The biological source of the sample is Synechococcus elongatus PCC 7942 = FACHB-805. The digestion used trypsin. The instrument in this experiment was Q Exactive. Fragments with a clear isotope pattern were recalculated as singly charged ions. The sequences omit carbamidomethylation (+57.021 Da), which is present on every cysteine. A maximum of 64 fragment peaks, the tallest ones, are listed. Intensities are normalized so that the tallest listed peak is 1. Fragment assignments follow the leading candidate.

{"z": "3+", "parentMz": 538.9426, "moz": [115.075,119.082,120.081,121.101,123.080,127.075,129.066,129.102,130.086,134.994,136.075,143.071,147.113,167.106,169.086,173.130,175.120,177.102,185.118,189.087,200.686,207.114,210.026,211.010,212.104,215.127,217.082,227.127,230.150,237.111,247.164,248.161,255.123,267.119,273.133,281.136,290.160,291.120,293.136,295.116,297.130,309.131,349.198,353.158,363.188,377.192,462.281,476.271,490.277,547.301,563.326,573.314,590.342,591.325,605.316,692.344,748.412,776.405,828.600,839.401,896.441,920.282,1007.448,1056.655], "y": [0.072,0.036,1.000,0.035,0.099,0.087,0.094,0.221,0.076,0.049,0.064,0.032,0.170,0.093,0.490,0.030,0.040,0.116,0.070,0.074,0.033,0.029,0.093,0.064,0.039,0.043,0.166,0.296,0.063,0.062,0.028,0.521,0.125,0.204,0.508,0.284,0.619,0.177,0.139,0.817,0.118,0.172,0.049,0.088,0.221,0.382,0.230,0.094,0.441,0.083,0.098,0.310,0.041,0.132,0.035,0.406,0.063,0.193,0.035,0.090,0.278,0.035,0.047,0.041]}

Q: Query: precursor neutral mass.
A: Take the m/z, subtract 1.00728, multiply what remains by 3, and you get 1613.806 Da.

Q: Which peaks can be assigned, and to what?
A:
| m/z | ion |
|---|---|
| 147.113 | y1 |
| 248.161 | y2 |
| 363.188 | y3 |
| 476.271 | y4 |
| 605.316 | y5 |
| 692.344 | y6 |
| 896.441 | y8 |
| 377.192 | b3 |
| 490.277 | b4 |
| 591.325 | b5 |
| 776.405 | b7 |
| 129.102 | y1-H2O |
| 130.086 | y1-NH3 |
| 230.150 | y2-H2O |
| 573.314 | b5-H2O |
| 349.198 | a3 |
| 462.281 | a4 |
| 563.326 | a5 |
| 748.412 | a7 |
| 189.087 | int(SE-CO) |
| 217.082 | int(SE) |
| 120.081 | imm. F |
| 136.075 | imm. Y |

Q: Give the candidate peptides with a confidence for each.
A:
1. RGYLTQGFSEIDTK [99%]